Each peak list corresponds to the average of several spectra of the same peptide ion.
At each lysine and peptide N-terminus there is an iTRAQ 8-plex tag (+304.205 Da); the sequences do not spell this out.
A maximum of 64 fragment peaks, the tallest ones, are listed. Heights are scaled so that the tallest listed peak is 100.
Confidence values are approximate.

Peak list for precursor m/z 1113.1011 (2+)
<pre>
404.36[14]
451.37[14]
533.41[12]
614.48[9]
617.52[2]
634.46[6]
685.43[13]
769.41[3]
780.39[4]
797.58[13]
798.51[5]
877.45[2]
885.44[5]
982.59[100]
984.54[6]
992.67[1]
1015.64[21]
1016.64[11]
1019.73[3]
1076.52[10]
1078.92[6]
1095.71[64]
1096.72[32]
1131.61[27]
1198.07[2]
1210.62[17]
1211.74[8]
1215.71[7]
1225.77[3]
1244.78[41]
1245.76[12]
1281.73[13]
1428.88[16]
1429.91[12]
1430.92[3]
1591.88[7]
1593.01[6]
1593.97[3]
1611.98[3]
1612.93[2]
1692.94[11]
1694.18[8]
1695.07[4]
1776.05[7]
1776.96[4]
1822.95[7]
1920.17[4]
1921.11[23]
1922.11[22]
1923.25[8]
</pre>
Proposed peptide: VETYFADIPAEAYK
Reliability: 0.99
Mods: only the fixed ones; Elemental formula: C90[13C]14H157N21[15N]2O30; Calculated mass: 2224.1877 Da; Share of listed intensity explained: 68%
Matched peaks:
mz,ion
451.37,y1
614.48,y2
685.43,y3
885.44,y5
982.59,y6
1095.71,y7
1210.62,y8
1281.73,y9
1428.88,y10
1591.88,y11
1692.94,y12
404.36,b1
533.41,b2
634.46,b3
797.58,b4
1015.64,b6
1611.98,b12
780.39,b4-NH3
1225.77,b8-H2O
769.41,a4
1215.71,a8
798.51,b4 isotope
1016.64,b6 isotope
1096.72,y7 isotope
1211.74,y8 isotope
1429.91,y10 isotope
1593.01,y11 isotope
1612.93,b12 isotope

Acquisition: Organism(s): Arabidopsis thaliana. How were the ions fragmented? By CID. Fragment tolerance: 0.5 m/z.